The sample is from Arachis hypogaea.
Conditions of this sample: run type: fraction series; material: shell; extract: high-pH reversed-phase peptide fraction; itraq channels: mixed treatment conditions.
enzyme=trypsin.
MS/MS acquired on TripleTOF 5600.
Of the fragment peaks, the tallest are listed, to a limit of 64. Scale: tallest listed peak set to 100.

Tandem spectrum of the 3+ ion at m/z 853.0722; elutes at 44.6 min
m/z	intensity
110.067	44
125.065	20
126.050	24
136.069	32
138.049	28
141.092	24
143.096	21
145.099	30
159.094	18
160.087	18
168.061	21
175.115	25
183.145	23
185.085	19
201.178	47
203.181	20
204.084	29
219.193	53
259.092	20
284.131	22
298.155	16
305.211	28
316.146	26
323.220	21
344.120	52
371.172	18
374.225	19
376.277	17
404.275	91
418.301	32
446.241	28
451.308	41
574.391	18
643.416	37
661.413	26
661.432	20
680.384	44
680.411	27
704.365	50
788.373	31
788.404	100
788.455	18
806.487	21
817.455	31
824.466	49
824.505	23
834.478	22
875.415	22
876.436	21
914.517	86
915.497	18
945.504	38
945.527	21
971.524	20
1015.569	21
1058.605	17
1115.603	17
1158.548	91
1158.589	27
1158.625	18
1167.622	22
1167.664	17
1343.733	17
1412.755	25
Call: [iTRAQ8plex]-VLGSYPMDMTPWSPSASPSSR [probable, 90%]
Mods: an iTRAQ 8-plex tag on the N-terminus; Elemental formula: C105[13C]7H173N28[15N]O35S2; Theoretical neutral mass: 2556.2295 Da; Precursor mass error: -13.6 ppm; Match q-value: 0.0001; From protein: Arogenate dehydratase (Ahy_B03g068622, A0A445AAH7); Location: 404-424; Organism: Arachis hypogaea; Order not shown by the fragments: L2-G3, P6-D8, M9-T10, P11-W12, P14-S17, P18-S20
Explained peaks:
mz,ion
788.40,y8
1158.55,y11
404.28,b1
824.47,b5
643.42,b4-18
305.21,cleaved tag
446.24,y4
661.41,b4
175.12,y1
1167.62,b8
875.42,y9
806.49,b5-18
159.09,imm. W
371.17,int(PWS)
574.39,b3
376.28,a1
Probable second peptide in the scan: [iTRAQ8plex]-LFDHQLGLDSLTPISSIQNR/3 at m/z 853.45, with b3 680.38, y6 704.37, b5 945.50, b7 1115.60